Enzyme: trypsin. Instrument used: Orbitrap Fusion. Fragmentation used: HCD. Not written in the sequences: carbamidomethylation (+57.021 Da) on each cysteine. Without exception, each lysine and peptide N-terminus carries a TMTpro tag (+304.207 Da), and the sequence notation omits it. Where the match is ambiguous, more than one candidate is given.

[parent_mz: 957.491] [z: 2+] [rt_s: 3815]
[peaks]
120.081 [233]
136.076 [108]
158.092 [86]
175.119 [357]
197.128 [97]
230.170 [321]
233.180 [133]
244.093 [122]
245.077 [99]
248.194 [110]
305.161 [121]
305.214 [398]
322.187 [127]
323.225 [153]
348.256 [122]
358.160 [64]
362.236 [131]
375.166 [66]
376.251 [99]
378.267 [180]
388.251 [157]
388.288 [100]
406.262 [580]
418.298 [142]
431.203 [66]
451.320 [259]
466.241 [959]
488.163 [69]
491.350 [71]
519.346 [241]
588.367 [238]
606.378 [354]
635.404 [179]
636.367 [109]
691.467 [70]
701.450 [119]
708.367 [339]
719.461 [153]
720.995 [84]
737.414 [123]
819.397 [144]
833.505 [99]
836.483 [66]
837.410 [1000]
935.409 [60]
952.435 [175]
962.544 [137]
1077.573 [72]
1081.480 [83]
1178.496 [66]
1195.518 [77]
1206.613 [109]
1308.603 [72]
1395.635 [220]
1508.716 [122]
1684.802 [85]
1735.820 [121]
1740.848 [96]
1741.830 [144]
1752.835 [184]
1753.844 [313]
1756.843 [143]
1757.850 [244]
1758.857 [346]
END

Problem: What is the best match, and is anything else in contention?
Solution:
1. TLSINEDEIEGSFR, probability 0.99

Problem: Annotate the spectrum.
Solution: 120.081 -> imm(F), 158.092 -> y1-NH3, 175.119 -> y1, 244.093 -> NE internal, 245.077 -> ED internal, 305.161 -> y2-NH3, 305.214 -> tag ion, 322.187 -> y2, 358.160 -> DEI internal, 378.267 -> a1, 406.262 -> b1, 466.241 -> y4, 488.163 -> NEDE internal, 491.350 -> a2, 519.346 -> b2, 588.367 -> b3-H2O, 606.378 -> b3, 691.467 -> a4, 701.450 -> b4-H2O, 708.367 -> y6, 719.461 -> b4, 819.397 -> y7-H2O, 833.505 -> b5, 837.410 -> y7, 935.409 -> y8-NH3, 952.435 -> y8, 962.544 -> b6, 1077.573 -> b7, 1081.480 -> y9, 1178.496 -> y10-NH3, 1195.518 -> y10, 1206.613 -> b8, 1308.603 -> y11, 1395.635 -> y12, 1508.716 -> y13

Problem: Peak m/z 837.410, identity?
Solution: The peak at m/z 837.410 is y7: the last 7 residues (EIEGSFR), charge 1+.

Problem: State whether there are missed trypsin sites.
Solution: No site was missed.

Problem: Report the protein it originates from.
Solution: PPFIA binding protein 2 (Ppfibp2, A0A8I5ZVX1), residues 387 to 400; number of other genes with the same peptide: 1.

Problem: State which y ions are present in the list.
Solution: y1, y2, y4, y6, y7, y8, y9, y10, y11, y12 and y13.